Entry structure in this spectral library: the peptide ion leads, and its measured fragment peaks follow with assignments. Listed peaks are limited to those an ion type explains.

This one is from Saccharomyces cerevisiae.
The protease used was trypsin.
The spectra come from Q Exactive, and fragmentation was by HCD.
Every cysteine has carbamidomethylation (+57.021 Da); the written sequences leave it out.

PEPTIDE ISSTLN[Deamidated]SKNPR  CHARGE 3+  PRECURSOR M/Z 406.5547
picco 86.097: 100.0 imm L/I
picco 716.369: 38.2 y6
picco 552.786: 31.1 y10(2+)
picco 601.342: 18.4 y5
picco 509.271: 14.4 y9(2+)
picco 258.109: 13.7 internal SST-18
picco 415.230: 12.1 y7(2+)
picco 173.129: 11.4 a2
picco 829.453: 11.0 y7
picco 358.689: 10.9 y6(2+)
picco 201.124: 8.1 b2
picco 301.175: 7.9 y5(2+)
picco 465.754: 7.4 y8(2+)
picco 272.172: 6.5 y2
picco 187.144: 6.2 internal TL-28
picco 386.214: 5.6 y3
picco 175.119: 5.3 y1
picco 276.119: 4.9 internal SST
picco 189.087: 4.8 internal ST
picco 514.312: 3.9 y4
picco 456.750: 3.8 y8-18(2+)
picco 543.780: 3.8 y10-18(2+)
picco 215.139: 3.5 internal TL
picco 371.193: 3.3 b4-18
picco 500.265: 3.3 y9-18(2+)
picco 699.348: 3.0 y6-17
Assignment confidence: 99%

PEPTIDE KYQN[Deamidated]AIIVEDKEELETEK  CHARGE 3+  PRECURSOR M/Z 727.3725
picco 721.699: 100.0 prec-17(3+)
picco 1026.509: 83.4 y17(2+)
picco 832.459: 71.6 b7
picco 877.416: 71.0 y7
picco 719.374: 66.2 b6
picco 1249.581: 54.6 y10
picco 944.978: 53.9 y16(2+)
picco 721.369: 47.3 prec-18(3+)
picco 560.773: 44.9 y9(2+)
picco 1348.645: 39.9 y11
picco 377.204: 37.3 y3
picco 880.947: 36.6 y15(2+)
picco 1120.539: 32.0 y9
picco 931.530: 31.4 b8
picco 936.467: 31.3 y16-17(2+)
picco 503.260: 30.5 y8(2+)
picco 748.371: 27.6 y6
picco 674.830: 27.5 y11(2+)
picco 1005.511: 25.7 y8
picco 619.333: 22.2 y5
picco 731.367: 20.0 y12(2+)
picco 1461.749: 19.3 y12
picco 1060.577: 19.1 b9
picco 1175.607: 18.2 b10
picco 606.289: 18.2 b5
picco 292.165: 15.8 b2
picco 823.424: 15.5 y14(2+)
picco 616.290: 15.0 y10-18(2+)
picco 506.247: 14.8 y4
picco 276.155: 14.3 y2
picco 1017.508: 13.7 b17(2+)
picco 292.129: 13.6 internal YQ
picco 625.298: 13.0 y10(2+)
picco 535.253: 12.9 b4
picco 244.129: 12.6 internal DK
picco 258.145: 12.4 y2-18
Assignment confidence: 98%